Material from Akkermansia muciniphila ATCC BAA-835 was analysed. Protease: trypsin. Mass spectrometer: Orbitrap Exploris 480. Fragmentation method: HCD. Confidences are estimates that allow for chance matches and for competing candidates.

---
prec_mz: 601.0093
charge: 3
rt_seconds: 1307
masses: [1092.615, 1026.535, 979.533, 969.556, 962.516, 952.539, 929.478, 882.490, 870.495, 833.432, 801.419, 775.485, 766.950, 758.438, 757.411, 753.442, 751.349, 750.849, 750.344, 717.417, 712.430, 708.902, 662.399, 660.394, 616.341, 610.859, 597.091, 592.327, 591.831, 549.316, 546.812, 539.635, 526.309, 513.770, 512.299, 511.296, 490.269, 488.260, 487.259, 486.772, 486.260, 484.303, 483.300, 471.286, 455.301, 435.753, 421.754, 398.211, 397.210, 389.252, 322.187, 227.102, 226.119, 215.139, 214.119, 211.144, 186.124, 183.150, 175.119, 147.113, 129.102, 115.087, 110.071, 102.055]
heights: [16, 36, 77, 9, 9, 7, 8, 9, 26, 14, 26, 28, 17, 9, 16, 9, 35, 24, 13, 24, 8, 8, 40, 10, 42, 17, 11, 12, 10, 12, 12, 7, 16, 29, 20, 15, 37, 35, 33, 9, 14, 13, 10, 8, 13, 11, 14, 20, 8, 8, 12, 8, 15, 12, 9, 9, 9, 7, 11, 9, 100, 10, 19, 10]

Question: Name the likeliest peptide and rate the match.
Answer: IAHLNLLPQGQPERSK
Assignment confidence: 0.99

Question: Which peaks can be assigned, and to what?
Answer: 102.055 imm. E, 110.071 imm. H, 129.102 y1-H2O, 147.113 y1, 322.187 b3, 513.770 y9(2+), 539.635 y14(3+), 549.316 b5, 616.341 y5, 662.399 b6, 775.485 b7, 801.419 y7, 929.478 y8, 1026.535 y9